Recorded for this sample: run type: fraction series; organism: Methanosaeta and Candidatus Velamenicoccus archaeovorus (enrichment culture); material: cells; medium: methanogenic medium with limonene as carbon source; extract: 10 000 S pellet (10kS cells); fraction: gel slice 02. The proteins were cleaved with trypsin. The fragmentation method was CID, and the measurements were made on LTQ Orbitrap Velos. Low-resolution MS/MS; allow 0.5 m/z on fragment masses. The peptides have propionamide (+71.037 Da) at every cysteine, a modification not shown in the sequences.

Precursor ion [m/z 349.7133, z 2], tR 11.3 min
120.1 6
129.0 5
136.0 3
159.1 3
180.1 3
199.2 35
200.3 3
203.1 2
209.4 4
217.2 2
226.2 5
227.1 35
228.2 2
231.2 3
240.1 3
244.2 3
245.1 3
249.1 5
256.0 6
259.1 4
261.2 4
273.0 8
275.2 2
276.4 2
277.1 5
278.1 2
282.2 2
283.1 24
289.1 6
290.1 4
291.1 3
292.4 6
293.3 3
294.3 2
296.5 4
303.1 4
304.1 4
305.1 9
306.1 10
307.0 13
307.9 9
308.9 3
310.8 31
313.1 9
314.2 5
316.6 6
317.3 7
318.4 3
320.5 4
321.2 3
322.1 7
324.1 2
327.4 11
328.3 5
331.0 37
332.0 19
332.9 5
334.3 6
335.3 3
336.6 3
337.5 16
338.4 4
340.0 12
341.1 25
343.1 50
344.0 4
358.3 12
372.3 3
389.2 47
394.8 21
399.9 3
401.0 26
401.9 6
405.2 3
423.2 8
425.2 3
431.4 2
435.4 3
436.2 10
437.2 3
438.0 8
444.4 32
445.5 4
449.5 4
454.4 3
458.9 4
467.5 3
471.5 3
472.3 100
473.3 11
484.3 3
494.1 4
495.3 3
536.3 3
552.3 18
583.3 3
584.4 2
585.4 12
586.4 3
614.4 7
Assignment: IINPGGK, probability 0.95
Precursor error: -0.3 ppm
Share of listed intensity explained: 26%
Bond coverage: 5 of 6
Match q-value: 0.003
Precursor neutral mass: 697.412 Da
Stretches of unproven order: none
Peaks accounted for: 199.2: a2, 227.1: b2, 261.2: y3, 313.1: a3, 358.3: y4, 472.3: y5, 473.3: y5 iso1, 552.3: b6, 585.4: y6, 586.4: y6 iso1